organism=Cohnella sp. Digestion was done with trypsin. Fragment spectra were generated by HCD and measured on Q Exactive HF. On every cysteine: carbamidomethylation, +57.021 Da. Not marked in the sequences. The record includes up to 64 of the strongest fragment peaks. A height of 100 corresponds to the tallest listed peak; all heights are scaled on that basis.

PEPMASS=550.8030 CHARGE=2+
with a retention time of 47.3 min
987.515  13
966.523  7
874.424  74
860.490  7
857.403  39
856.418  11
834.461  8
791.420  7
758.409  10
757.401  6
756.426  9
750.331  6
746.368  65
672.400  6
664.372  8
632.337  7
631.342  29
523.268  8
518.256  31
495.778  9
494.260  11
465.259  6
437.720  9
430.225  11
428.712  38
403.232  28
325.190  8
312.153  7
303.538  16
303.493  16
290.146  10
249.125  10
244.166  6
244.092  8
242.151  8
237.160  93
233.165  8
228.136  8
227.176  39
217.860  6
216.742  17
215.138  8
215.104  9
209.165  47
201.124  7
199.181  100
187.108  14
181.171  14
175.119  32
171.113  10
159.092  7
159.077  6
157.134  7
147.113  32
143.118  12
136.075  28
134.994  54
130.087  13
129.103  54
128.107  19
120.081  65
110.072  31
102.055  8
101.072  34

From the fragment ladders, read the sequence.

The neutral mass calculated from the precursor m/z 550.8030 and charge 2+ is 1099.591 Da.

y ladder from the C-terminus, baseline water + proton = 19.018:
y1 175.119: +156.101 = R
y2 290.146: +115.027 = D
y3 403.232: +113.086 = L/I
y4 518.256: +115.024 = D
y5 631.342: +113.086 = L/I
y6 746.368: +115.026 = D
y7 874.424: +128.056 = Q
y8 987.515: +113.091 = L/I
What remains between the final y ion and the whole peptide (MH+)? 113.08 = L/I

For the matched peptide, LLQDIDLDR, the calculated mass is 1099.587 Da. Note that the steps do not separate L from I.

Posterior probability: 99%
Peaks accounted for:
ion	m/z
y1	175.119
y2	290.146
y3	403.232
y4	518.256
y5	631.342
y6	746.368
y7	874.424
y7++	437.720
y8	987.515
y8++	494.260
b2	227.176
y7-H2O	856.418
y7-NH3	857.403
y7-H2O++	428.712
b2-H2O	209.165
a2	199.181
internal LQ	242.151
internal QD	244.092
Imm-Q	101.072